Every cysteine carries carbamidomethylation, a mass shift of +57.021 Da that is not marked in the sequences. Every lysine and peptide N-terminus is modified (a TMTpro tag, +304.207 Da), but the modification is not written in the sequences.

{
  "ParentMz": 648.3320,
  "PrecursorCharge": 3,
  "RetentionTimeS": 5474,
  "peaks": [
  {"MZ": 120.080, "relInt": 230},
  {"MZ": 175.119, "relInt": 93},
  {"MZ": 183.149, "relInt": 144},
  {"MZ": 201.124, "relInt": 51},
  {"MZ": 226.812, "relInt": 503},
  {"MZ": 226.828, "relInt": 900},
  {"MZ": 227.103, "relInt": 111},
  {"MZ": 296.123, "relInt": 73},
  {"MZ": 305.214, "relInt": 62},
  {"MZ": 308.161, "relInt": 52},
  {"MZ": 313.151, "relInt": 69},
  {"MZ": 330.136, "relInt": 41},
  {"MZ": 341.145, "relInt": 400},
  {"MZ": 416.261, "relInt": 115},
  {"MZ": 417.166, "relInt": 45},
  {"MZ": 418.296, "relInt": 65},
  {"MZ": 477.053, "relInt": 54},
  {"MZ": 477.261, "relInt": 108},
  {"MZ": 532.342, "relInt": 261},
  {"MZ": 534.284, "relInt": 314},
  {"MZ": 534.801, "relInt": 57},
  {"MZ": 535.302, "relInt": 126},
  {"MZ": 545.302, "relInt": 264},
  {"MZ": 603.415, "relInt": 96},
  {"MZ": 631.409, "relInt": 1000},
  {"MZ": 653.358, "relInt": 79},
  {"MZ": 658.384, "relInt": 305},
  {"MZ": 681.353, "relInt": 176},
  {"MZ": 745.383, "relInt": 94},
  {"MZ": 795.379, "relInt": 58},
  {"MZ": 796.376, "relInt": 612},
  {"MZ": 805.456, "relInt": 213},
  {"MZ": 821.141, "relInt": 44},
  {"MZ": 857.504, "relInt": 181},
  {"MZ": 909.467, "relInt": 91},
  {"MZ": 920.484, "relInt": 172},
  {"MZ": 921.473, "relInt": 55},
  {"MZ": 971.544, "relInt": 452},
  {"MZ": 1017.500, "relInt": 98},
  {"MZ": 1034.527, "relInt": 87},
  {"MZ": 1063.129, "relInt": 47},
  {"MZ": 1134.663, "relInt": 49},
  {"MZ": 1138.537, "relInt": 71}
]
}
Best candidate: GDGFDLNDFLEQLR (secure, 99%)
Modifications: only the fixed ones | Chemical formula: C80[13C]7H132N20[15N]2O28 | Share of listed intensity explained: 38% | Bonds covered: 11 of 13
Identified fragments: 175.119 is y1+, 416.261 is y3+, 545.302 is y4+, 658.384 is y5+, 805.456 is y6+, 920.484 is y7+, 1034.527 is y8+, 477.261 is b2+, 534.284 is b3+, 681.353 is b4+, 796.376 is b5+, 909.467 is b6+, 1138.537 is b8+, 1017.500 is y8-NH3+, 653.358 is a4+, 120.080 is imm. F, 305.214 is cleaved tag

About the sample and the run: Proteins were proteolysed with trypsin. Instrument of acquisition: Orbitrap Fusion Lumos.